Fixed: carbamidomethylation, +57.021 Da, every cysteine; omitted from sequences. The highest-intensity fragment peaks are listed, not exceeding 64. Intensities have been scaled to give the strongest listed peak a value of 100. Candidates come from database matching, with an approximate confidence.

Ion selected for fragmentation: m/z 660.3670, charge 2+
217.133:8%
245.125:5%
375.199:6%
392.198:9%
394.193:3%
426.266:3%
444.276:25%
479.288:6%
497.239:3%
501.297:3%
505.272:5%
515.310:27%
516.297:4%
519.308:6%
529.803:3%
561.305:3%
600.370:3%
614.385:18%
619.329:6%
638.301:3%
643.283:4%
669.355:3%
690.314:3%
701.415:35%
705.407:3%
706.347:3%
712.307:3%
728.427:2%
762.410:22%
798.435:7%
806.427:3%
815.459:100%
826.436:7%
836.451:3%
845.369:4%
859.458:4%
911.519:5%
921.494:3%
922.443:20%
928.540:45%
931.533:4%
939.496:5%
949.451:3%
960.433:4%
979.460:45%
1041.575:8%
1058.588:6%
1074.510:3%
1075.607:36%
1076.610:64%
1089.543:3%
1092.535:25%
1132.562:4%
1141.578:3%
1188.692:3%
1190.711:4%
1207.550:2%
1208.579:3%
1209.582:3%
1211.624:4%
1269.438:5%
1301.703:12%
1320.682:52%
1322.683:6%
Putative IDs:
1. MIFINSVAPTVK, firm
Formula: C61H102N14O16S | Calculated mass: 1318.7319 Da | Intensity explained: 47% | Bond coverage: 8 of 11 | Stretches of unproven order: P9-K12
Fragment ions: 444.28: y4+, 515.31: y5+ +A, 614.39: y6+ +V, 701.42: y7+ +S, 815.46: y8+ +N, 928.54: y9+ +I, 1075.61: y10+ +F, 1188.69: y11+ +I, 392.20: b3+ +MIF, 619.33: b5+ +IN, 706.35: b6+ +S, 426.27: y4-H2O+, 798.44: y8-NH3+, 911.52: y9-NH3+, 1058.59: y10-NH3+, 217.13: a2+, 375.20: internal FIN

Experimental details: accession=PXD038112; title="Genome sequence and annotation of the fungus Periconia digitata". Species: Periconia digitata. Conditions of this sample: strain: Y3 (CNCM I-4278); material: mycelium. Digestion enzyme: trypsin. The instrument in this experiment was timsTOF Pro.